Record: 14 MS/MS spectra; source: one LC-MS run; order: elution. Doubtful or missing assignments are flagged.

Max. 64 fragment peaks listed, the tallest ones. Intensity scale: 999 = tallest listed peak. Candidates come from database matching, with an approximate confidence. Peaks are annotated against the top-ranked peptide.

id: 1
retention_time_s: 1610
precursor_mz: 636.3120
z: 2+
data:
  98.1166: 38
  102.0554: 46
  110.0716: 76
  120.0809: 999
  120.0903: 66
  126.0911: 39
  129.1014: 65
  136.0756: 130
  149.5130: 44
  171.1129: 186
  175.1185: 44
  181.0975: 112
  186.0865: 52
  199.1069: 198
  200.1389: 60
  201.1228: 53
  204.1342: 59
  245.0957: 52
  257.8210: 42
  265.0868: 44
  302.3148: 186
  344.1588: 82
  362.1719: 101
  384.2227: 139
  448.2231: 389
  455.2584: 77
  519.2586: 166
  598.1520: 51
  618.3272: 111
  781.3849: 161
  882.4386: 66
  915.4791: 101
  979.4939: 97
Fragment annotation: y2 = 204.1342 | y4 = 448.2231 | y5 = 519.2586 | y6 = 618.3272 | y7 = 781.3849 | y8 = 882.4386 | y9 = 979.4939 | y1-H2O = 129.1014 | y4-CH4SO = 384.2227 | y5-CH4SO = 455.2584 | internal-VA = 171.1129 | internal-PT-H2O = 181.0975 | internal-PT = 199.1069 | internal-PM[+15.9949] = 245.0957 | internal-PTY-H2O = 344.1588 | internal-PTY = 362.1719 | imm. F = 120.0809 | imm. Y = 136.0756
Likeliest peptide: SGFPTYVAPM[+15.9949]GK isolated at M+1 - confident
Monoisotopic mass: 1269.6064 Da
Intensity explained: 77%
Cleavages seen: 7 of 11
Order taken from the database: S1-F3, P9-M10, G11-K12

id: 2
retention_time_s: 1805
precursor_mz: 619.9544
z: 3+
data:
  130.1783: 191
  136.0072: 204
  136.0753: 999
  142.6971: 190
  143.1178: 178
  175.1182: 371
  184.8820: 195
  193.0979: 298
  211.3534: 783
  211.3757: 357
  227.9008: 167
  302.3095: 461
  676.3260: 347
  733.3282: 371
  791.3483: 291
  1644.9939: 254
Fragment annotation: y1 = 175.1182 | y6 = 676.3260 | y7 = 791.3483 | b6 = 733.3282 | imm. Y = 136.0753
Likeliest peptide: FHYGEVLGYDTSSPER isolated at M+1 - fairly confident
Monoisotopic mass: 1855.8377 Da
Intensity explained: 42%
Cleavages seen: 4 of 15
Order taken from the database: F1-V6, L7-Y9, T11-E15

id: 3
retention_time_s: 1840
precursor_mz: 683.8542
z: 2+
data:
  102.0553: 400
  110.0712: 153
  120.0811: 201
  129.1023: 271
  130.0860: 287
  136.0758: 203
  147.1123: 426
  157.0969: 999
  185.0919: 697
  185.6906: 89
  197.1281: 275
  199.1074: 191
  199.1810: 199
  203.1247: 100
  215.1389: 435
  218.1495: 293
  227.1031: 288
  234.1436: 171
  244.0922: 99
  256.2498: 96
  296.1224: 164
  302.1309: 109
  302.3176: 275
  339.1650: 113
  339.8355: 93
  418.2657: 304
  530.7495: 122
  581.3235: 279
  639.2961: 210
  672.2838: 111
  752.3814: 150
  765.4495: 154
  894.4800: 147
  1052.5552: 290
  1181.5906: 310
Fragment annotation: y1 = 147.1123 | y2 = 218.1495 | y4 = 418.2657 | y5 = 581.3235 | y7 = 765.4495 | y8 = 894.4800 | y10 = 1052.5552 | y11 = 1181.5906 | b2 = 185.0919 | b7 = 672.2838 | y1-H2O = 129.1023 | y1-NH3 = 130.0860 | b3-H2O = 296.1224 | a2 = 157.0969 | internal-PE-CO = 199.1074 | internal-PE = 227.1031 | imm. E = 102.0553 | imm. Y = 136.0758
Likeliest peptide: SPEGTEAIYSLAK isolated at M+1 - confident
Monoisotopic mass: 1364.6824 Da
Intensity explained: 67%
Cleavages seen: 9 of 12
Order taken from the database: S1-P2, G4-T5, S10-L11

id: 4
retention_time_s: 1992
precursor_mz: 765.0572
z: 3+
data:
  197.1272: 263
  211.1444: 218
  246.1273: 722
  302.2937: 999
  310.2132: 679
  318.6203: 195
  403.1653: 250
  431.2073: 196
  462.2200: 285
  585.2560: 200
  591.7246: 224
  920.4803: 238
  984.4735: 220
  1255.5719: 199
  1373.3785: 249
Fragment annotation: y3 = 431.2073 | y8 = 984.4735 | b2 = 211.1444 | b3 = 310.2132 | y8-CH4SO = 920.4803
Likeliest peptide: LPVLPGDGISGSAGSPEVIDHM[+15.9949]K isolated at M+1 - tentative

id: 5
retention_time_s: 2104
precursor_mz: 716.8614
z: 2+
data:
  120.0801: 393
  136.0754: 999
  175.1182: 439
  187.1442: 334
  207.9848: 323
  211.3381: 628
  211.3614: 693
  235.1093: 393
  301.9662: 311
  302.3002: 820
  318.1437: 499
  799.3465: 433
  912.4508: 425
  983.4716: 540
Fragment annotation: y1 = 175.1182 | y7 = 799.3465 | y8 = 912.4508 | y9 = 983.4716 | b2 = 235.1093 | b3-H2O = 318.1437 | imm. F = 120.0801 | imm. Y = 136.0754
Likeliest peptide: YATIAISDSFSTR isolated at M+1 - fairly confident
Monoisotopic mass: 1430.7042 Da
Intensity explained: 57%
Cleavages seen: 5 of 12
Order taken from the database: Y1-A2, T3-I4, S7-T12

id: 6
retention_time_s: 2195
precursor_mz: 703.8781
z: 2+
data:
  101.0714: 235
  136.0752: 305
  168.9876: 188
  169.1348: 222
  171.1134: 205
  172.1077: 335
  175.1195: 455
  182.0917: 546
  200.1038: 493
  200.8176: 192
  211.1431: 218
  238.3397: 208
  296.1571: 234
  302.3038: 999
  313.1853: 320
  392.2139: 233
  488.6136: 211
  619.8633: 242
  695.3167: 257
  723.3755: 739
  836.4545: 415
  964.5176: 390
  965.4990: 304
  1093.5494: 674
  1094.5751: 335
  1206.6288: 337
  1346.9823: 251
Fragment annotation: y1 = 175.1195 | y6 = 723.3755 | y7 = 836.4545 | y8 = 964.5176 | y9 = 1093.5494 | y10 = 1206.6288 | b2 = 200.1038 | b3 = 313.1853 | b2-H2O = 182.0917 | b3-NH3 = 296.1571 | a1 = 101.0714 | a2 = 172.1077 | imm. Y = 136.0752
Likeliest peptide: QAIEQLANSLYR isolated at M+1 - confident
Monoisotopic mass: 1404.7361 Da
Intensity explained: 57%
Cleavages seen: 6 of 11
Order taken from the database: Q1-A2, A7-Y11

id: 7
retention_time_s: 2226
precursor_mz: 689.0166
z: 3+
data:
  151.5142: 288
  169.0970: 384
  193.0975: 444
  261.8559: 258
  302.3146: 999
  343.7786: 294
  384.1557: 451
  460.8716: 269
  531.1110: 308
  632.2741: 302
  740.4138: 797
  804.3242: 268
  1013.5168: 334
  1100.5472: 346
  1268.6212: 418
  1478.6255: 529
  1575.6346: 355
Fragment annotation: y6 = 740.4138 | y9 = 1013.5168 | y10 = 1100.5472 | b3 = 384.1557 | a2 = 193.0975
Likeliest peptide: GYYILDAPASGSEPAHFIR isolated at M+1 - fairly confident
Monoisotopic mass: 2063.0112 Da
Intensity explained: 34%
Cleavages seen: 4 of 18
Order taken from the database: G1-Y3, I4-A9, G11-E13, P14-R19

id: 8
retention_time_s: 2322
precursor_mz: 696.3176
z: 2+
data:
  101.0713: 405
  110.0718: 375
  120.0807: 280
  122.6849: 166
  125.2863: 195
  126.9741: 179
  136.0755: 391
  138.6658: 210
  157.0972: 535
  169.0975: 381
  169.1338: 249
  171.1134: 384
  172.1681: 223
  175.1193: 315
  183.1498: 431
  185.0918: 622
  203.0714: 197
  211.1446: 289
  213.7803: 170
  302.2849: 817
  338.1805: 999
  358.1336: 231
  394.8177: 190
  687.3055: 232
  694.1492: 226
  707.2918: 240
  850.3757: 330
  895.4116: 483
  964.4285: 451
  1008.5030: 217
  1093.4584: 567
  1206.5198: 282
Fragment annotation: y1 = 175.1193 | y2 = 338.1805 | y5 = 687.3055 | y6 = 850.3757 | y7 = 964.4285 | y8 = 1093.4584 | y9 = 1206.5198 | b2 = 185.0918 | a2 = 157.0972 | internal-PL-CO = 183.1498 | internal-PL = 211.1446 | imm. F = 120.0807 | imm. Y = 136.0755
Likeliest peptide: SPLENYFSDYR isolated at M+1 - confident
Monoisotopic mass: 1389.6201 Da
Intensity explained: 51%
Cleavages seen: 7 of 10
Order taken from the database: S1-P2, F7-D9

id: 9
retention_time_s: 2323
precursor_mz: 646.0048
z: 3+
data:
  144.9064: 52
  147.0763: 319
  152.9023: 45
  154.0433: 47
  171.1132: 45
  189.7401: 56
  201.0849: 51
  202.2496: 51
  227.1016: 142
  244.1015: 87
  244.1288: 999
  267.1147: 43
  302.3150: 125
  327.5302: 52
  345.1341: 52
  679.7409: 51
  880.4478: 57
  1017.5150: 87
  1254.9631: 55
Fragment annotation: y1 = 147.0763 | y2 = 244.1288 | b2 = 171.1132 | b9 = 880.4478 | b10 = 1017.5150 | y2-NH3 = 227.1016 | internal-AE = 201.0849
Likeliest peptide: LGLSSHGEVHIIAEFTPQ isolated at M+1 - fairly confident
Monoisotopic mass: 1933.9898 Da
Intensity explained: 70%
Cleavages seen: 5 of 17
Order taken from the database: L1-G2, L3-V9, I11-T16

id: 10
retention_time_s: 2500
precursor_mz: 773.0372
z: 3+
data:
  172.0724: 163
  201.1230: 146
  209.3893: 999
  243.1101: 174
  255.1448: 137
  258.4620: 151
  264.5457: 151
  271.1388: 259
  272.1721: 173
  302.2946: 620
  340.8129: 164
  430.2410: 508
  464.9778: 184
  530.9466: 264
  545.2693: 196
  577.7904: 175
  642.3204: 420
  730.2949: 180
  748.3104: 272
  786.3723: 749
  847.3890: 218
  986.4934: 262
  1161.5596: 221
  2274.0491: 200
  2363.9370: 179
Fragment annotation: y2 = 272.1721 | y4 = 430.2410 | y5 = 545.2693 | y6 = 642.3204 | y8 = 786.3723 | y10 = 986.4934 | b2 = 201.1230 | b7 = 748.3104 | b8 = 847.3890 | y2-NH3 = 255.1448 | internal-QN = 243.1101
Likeliest peptide: VTEGM[+15.9949]DVVQNIESLGSPN[+0.9840]GTPR - fairly confident
Monoisotopic mass: 2316.0904 Da
Intensity explained: 45%
Cleavages seen: 9 of 21
Order taken from the database: V1-T2, E3-V7, Q9-E12, S13-L14, G15-S16, G19-T20, P21-R22

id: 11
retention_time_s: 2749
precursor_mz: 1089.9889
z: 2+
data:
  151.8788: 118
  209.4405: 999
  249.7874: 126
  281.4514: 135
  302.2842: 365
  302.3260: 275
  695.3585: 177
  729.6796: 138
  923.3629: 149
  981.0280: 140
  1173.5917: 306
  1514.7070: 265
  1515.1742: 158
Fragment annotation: y7 = 695.3585 | y11 = 1173.5917 | y14 = 1514.7070
Likeliest peptide: GFGESDAPEDPAFYGFGTVSK isolated at M+1 - tentative

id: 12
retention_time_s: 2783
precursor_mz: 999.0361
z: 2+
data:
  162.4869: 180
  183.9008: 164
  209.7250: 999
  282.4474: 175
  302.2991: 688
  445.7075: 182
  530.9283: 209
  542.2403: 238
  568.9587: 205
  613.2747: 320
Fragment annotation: b5 = 542.2403 | b6 = 613.2747
Likeliest peptide: DPSELAVVSSNPEILQVAK isolated at M+1 - doubtful

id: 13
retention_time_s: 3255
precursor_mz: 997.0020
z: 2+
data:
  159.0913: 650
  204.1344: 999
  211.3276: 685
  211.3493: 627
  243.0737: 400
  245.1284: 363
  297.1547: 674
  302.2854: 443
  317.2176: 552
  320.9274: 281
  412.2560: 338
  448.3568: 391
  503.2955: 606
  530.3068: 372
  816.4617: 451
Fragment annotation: y2 = 204.1344 | y3 = 317.2176 | y4 = 503.2955 | y7 = 816.4617 | internal-FP = 245.1284 | internal-PAQ = 297.1547 | imm. W = 159.0913
Likeliest peptide: VAFPAQSM[+15.9949]DNVLAEWLGK isolated at M+1 - tentative

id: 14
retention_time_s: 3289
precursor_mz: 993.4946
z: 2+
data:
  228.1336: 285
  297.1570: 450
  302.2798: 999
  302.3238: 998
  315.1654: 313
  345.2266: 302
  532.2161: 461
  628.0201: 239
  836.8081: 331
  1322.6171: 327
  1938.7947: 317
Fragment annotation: y3 = 345.2266 | b2 = 228.1336 | b3 = 315.1654 | b3-H2O = 297.1570
Likeliest peptide: LNSIVSGWVSDYGFDGLR isolated at M+1 - tentative

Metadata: Species listed for the study: Hordeum vulgare and Rhizopus arrhizus. Protein digestion was performed with trypsin. MS/MS on Q Exactive HF, fragmentation by HCD.